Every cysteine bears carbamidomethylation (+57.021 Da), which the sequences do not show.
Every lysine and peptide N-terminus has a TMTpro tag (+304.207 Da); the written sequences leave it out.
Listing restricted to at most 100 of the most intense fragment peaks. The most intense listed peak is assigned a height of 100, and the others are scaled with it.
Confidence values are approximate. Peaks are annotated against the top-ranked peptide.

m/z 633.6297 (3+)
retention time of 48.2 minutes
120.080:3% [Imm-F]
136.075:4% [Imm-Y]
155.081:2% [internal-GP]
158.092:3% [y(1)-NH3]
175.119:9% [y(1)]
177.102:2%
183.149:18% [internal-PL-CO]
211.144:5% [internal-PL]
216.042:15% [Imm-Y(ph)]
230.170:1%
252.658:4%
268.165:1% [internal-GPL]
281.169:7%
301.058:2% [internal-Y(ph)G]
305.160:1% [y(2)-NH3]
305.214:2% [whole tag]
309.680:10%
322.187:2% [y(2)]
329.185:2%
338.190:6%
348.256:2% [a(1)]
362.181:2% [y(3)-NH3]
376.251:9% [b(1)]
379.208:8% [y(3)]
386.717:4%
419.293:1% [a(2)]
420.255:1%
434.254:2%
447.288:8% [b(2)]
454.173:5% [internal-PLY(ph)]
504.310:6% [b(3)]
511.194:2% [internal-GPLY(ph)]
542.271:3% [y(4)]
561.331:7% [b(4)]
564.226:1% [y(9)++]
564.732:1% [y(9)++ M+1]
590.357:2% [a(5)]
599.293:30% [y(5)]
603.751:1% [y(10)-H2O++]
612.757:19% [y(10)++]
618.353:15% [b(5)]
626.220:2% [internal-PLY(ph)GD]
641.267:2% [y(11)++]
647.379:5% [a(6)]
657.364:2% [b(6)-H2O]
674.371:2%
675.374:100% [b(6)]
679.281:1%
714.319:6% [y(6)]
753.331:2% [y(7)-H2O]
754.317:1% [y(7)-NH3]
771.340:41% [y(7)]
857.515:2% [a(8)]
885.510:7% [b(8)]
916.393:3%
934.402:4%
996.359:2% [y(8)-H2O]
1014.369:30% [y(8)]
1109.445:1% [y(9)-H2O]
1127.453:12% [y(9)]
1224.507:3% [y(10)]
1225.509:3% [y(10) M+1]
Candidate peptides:
1) AAGGGGPLY(ph)GDGYGFR (0.99)
Modifications: phosphorylation on Y9 | Molecular formula: C76[13C]7H121N20[15N]2O27P | Calculated mass: 1897.8685 Da | Bond coverage: 15 of 15 | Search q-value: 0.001 | Source protein: SRC kinase signaling inhibitor 1 (SRCIN1, Q9C0H9) | Taxon: Homo sapiens | Neutral mass: 1897.867 Da | Residues whose order the peaks leave open: none

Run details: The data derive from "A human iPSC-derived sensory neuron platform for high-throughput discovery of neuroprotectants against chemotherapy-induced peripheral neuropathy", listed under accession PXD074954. The sample material stems from Homo sapiens. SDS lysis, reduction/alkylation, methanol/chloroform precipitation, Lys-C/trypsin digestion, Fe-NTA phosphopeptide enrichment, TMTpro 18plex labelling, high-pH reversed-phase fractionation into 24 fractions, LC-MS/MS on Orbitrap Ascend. Conditions of this sample: run type: fraction series; extract: Fe-NTA phosphopeptide enrichment; fraction: 4. The digestion used trypsin. The fragmentation method was HCD, and the measurements were made on Orbitrap Ascend.